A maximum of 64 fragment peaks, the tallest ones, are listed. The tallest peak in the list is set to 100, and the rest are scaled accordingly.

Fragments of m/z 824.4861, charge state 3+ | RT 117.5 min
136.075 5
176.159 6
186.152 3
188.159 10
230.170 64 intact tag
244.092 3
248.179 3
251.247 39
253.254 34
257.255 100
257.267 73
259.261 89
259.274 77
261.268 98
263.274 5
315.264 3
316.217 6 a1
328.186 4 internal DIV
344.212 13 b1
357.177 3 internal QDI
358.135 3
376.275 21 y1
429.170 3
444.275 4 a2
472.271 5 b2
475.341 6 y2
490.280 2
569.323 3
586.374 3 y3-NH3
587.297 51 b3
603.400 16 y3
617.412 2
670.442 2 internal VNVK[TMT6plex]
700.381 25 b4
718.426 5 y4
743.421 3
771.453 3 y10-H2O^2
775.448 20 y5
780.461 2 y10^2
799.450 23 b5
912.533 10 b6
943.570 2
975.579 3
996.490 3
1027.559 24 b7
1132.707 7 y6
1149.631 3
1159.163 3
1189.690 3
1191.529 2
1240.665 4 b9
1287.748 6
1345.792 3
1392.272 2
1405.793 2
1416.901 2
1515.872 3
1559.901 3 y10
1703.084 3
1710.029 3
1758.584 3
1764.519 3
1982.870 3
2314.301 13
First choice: [TMT6plex]-NQDIVIDVNVK[TMT6plex]GDQVK[TMT6plex]
Confidence in the match: confident
Alternatives: none in contention
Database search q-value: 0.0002
Source protein: Lysosomal-associated transmembrane protein (MGAL_10B015531, A0A8B6EY18)
Location: 68-83
Organism: Mytilus galloprovincialis
Precursor neutral mass: 2470.436 Da
Stretches of unproven order: V8-N9

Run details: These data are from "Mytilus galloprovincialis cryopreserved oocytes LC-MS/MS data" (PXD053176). Species of origin: Mytilus galloprovincialis. Recorded for this sample: material: oocytes; multiplexed conditions: seawater control, DMSO 1.5 M, ethylene glycol 1.5 M, each cryoprotectant with flash freezing or monitored slow freezing; fraction: 5. Protease used: trypsin. Spectrometer: LTQ Orbitrap Elite.